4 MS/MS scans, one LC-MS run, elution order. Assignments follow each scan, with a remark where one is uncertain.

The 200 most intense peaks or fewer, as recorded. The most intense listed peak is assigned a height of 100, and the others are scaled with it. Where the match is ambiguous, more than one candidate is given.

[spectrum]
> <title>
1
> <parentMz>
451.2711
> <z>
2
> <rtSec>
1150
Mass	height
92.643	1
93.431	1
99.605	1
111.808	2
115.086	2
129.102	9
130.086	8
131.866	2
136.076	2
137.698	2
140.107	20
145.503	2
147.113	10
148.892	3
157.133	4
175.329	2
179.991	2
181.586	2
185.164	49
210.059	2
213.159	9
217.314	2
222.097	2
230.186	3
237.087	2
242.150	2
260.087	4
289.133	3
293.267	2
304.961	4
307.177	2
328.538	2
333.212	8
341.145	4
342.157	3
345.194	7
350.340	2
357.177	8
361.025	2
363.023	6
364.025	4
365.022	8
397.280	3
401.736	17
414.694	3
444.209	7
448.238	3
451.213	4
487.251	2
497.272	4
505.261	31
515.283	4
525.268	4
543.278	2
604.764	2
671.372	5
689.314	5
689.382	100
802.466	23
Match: VIK[Propionyl]GDSVK
Match probability: 90%
Matched peaks:
- 689.382: y6+
- 185.164: a2+
- 505.261: y5+
- 802.466: y7+
- 401.736: y7++
- 147.113: y1+
- 129.102: y1-H2O+
- 213.159: b2+
- 130.086: y1-NH3+
- 357.177: internal K[Propionyl]GD
- 333.212: y3+
- 345.194: y6++
- 444.209: internal K[Propionyl]GDS
- 671.372: y6-H2O+
- 260.087: internal GDS
- 397.280: b3+
- 448.238: y4+
- 242.150: internal K[Propionyl]G
- 487.251: y5-H2O+

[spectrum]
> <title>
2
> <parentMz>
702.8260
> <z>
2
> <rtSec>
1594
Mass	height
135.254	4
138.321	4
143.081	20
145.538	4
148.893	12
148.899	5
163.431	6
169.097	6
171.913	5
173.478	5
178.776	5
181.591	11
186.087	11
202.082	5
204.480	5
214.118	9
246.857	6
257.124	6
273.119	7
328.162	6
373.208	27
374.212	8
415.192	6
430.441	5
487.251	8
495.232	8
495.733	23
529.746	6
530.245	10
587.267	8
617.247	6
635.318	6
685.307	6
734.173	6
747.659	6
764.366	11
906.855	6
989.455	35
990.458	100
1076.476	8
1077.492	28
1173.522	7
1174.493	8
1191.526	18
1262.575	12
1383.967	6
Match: AAANSPEEFNPEK selected as M+1
Match probability: 99%
Matched peaks:
- 990.458: y8+ isotope
- 989.455: y8+
- 373.208: y3+
- 495.733: y8++ isotope
- 143.081: b2+
- 530.245: y9-H2O++ isotope
- 214.118: b3+
- 374.212: y3+ isotope
- 495.232: y8++
- 487.251: y4+
- 273.119: internal ANS
- 328.162: b4+
- 257.124: internal AAN
- 415.192: b5+
- 529.746: y9-H2O++

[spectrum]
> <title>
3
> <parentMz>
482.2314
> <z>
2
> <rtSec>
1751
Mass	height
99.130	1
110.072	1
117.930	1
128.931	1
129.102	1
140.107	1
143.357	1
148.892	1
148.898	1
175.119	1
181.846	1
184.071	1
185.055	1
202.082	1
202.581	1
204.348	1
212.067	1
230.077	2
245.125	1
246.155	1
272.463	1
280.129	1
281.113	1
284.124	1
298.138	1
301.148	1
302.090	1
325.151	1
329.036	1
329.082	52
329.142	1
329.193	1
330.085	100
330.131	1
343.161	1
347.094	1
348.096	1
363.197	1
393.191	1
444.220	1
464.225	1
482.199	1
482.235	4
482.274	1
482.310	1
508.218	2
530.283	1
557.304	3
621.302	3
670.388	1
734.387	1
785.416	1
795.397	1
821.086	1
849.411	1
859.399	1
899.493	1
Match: NDILDM[Oxidation]AR
Match probability: 85%
Matched peaks:
- 482.235: p++
- 621.302: y5+
- 557.304: y5-CH4SO+
- 508.218: y4+
- 230.077: b2+
- 444.220: y4-CH4SO+
- 670.388: y6-CH4SO+
- 734.387: y6+
- 343.161: b3+
- 202.082: a2+
- 393.191: y3+
- 175.119: y1+
- 329.193: y3-CH4SO+
- 849.411: y7+
- 785.416: y7-CH4SO+
- 246.155: y2+
- 325.151: b3-H2O+
- 212.067: b2-H2O+

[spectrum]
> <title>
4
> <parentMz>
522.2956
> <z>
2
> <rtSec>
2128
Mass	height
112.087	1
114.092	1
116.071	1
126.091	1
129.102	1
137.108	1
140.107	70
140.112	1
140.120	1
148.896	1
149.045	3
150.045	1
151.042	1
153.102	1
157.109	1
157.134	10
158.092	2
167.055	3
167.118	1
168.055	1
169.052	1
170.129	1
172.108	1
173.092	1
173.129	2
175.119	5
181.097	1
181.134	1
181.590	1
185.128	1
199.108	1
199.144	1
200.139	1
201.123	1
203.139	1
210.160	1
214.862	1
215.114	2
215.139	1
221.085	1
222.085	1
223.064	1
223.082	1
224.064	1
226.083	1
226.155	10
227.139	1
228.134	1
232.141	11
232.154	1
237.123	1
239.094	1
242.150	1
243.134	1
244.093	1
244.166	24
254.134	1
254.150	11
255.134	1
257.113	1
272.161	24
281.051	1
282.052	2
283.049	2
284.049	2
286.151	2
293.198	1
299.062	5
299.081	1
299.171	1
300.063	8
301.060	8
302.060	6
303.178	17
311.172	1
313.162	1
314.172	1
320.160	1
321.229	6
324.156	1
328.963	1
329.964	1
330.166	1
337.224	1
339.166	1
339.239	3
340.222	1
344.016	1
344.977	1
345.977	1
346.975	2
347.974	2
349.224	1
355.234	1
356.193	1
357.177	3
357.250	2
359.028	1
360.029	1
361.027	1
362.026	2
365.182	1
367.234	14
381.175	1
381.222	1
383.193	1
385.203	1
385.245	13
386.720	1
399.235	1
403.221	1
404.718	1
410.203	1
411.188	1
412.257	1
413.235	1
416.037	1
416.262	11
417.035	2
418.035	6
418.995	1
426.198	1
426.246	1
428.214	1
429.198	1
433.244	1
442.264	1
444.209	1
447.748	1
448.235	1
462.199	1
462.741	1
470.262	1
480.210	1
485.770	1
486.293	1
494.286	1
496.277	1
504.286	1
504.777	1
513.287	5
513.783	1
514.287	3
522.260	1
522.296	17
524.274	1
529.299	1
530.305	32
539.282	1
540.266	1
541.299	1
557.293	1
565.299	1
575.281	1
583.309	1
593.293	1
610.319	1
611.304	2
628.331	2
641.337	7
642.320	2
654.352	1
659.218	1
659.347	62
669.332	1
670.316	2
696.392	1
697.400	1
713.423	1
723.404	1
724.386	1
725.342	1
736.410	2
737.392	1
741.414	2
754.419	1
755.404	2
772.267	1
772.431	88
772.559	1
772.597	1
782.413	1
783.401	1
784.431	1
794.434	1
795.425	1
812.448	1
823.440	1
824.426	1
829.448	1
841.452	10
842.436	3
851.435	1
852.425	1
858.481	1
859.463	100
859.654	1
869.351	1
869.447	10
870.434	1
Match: K[Propionyl]SIENLAGR
Match probability: 70%
Runners-up: [Propionyl]-KSIENLAGR (20%)
The site of the modification is ambiguous.
Matched peaks under the best match:
- 859.463: y8+
- 772.431: y7+
- 659.347: y6+
- 530.305: y5+
- 244.166: a2+
- 272.161: b2+
- 522.296: p++
- 303.178: y3+
- 367.234: b3-H2O+
- 385.245: b3+
- 232.141: y2+
- 254.150: b2-H2O+
- 416.262: y4+
- 157.134: a1+
- 841.452: y8-H2O+
- 641.337: y6-H2O+
- 513.287: p-H2O++
- 175.119: y1+
- 842.436: y8-NH3+
- 357.177: internal IEN
- 642.320: y6-NH3+
- 357.250: a3+
- 628.331: b5+
- 755.404: y7-NH3+
- 741.414: b6+
- 286.151: y3-NH3+
- 173.129: internal SI-CO
- 611.304: b5-NH3+
- 158.092: y1-NH3+
- 215.114: y2-NH3+
- 339.166: internal IEN-H2O
- 754.419: y7-H2O+
- 228.134: internal NL
- 244.093: internal EN
- 255.134: b2-NH3+
- 243.134: internal IE
- 428.214: internal ENLA
- 201.123: internal SI
- 399.235: y4-NH3+
- 723.404: b6-H2O+
- 496.277: b4-H2O+
- 610.319: b5-H2O+
- 724.386: b6-NH3+
- 444.209: internal SIEN
- 386.720: y7++
- 470.262: internal IENL
- 299.171: internal NLA
- 215.139: internal IE-CO
- 185.128: internal LA
- 812.448: b7+
- 330.166: internal SIE
- 112.087: R-NH3 immonium
- 200.139: internal NL-CO
- 157.109: y1-H2O+
- 795.425: b7-NH3+
- 713.423: a6+
- 242.150: internal LAG
- 226.083: internal EN-H2O
- 794.434: b7-H2O+
- 356.193: internal NLAG

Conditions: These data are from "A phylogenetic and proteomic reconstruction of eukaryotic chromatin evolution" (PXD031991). Comparative proteomics of histones and chromatin proteins across eukaryotes and archaea, to map histone post-translational modifications and reconstruct chromatin evolution. Histones were acid-extracted from diverse species and analysed by LC-MS/MS; this deposit holds a single run from Acanthamoeba castellanii. Experimental condition: organism: Acanthamoeba castellanii; extract: acid-extracted histones. Protein digestion was performed with trypsin. Spectra were acquired by HCD fragmentation; the instrument was Orbitrap Fusion Lumos.